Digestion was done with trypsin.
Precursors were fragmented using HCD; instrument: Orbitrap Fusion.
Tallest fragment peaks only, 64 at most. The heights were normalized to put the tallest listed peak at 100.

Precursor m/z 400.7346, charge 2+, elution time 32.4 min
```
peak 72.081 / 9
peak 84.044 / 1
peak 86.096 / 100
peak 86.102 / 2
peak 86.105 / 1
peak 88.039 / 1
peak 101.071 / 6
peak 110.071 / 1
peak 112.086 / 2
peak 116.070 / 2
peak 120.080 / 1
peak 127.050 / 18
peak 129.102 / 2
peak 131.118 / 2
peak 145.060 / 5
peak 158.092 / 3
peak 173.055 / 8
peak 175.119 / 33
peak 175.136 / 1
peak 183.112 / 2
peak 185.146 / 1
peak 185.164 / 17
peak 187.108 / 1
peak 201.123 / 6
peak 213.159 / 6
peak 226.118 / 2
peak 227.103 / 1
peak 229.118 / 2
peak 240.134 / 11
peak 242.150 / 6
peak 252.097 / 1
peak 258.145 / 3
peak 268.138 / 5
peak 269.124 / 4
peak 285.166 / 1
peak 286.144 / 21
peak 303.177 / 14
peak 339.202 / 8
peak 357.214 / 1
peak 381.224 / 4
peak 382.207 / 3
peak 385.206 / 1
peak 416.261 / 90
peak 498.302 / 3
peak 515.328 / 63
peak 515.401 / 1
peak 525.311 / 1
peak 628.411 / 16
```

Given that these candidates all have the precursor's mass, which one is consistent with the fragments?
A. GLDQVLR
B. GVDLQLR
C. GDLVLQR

Choice C (GDLVLQR). b and y ions matched to peaks: 3 for A, 3 for B and 7 for C.

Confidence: 99%
Fragment annotation: 72.081 = imm. V, 84.044 = imm. Q-NH3, 86.096 = imm. L/I, 88.039 = imm. D, 101.071 = imm. Q, 112.086 = imm. R-NH3, 145.060 = a2, 158.092 = y1-NH3, 173.055 = b2, 175.119 = y1, 185.164 = int LV-CO, 201.123 = int DL-CO, 213.159 = int LV, 229.118 = int DL, 242.150 = int LQ, 258.145 = a3, 285.166 = y2-H2O, 303.177 = y2, 357.214 = a4, 385.206 = b4, 416.261 = y3, 515.328 = y4, 628.411 = y5